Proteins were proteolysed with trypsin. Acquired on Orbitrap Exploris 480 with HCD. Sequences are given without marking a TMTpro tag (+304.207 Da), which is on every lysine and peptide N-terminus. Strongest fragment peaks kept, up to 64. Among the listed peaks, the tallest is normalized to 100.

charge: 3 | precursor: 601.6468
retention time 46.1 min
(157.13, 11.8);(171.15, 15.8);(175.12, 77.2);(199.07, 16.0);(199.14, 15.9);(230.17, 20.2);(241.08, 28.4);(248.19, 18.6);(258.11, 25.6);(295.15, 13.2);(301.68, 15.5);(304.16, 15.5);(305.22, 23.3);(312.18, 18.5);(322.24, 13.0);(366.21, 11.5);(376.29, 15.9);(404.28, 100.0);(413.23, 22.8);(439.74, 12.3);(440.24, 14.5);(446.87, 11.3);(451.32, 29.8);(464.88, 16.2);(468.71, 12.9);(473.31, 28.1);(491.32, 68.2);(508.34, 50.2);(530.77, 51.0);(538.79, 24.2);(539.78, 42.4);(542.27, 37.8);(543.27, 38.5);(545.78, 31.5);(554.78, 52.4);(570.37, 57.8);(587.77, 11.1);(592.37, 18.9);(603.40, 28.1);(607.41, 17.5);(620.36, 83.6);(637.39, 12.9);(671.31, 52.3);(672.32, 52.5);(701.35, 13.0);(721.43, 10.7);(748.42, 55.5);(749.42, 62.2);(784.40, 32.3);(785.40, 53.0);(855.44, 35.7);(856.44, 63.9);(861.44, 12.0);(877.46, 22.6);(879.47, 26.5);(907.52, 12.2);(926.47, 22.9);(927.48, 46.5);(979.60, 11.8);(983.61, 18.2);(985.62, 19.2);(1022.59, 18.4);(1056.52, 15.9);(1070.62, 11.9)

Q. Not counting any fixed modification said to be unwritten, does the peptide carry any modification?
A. The answer is no.

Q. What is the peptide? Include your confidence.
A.
- VSEQEAALEETHR (secure, 99%)

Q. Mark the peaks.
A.
175.12 y1
312.18 y2
413.23 y3
542.27 y4
671.31 y5
784.40 y6
855.44 y7
926.47 y8
404.28 b1
491.32 b2
620.36 b3
748.42 b4
877.46 b5
295.15 y2-NH3
473.31 b2-H2O
376.29 a1
592.37 a3
305.22 intact tag

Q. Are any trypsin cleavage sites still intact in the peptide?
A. No missed cleavages.

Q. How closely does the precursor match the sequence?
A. The calculated value is m/z 601.6450, and the resulting error is +3.0 ppm.

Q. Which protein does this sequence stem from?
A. Dystrophin (Dmd, P11531), residues 2670 to 2682.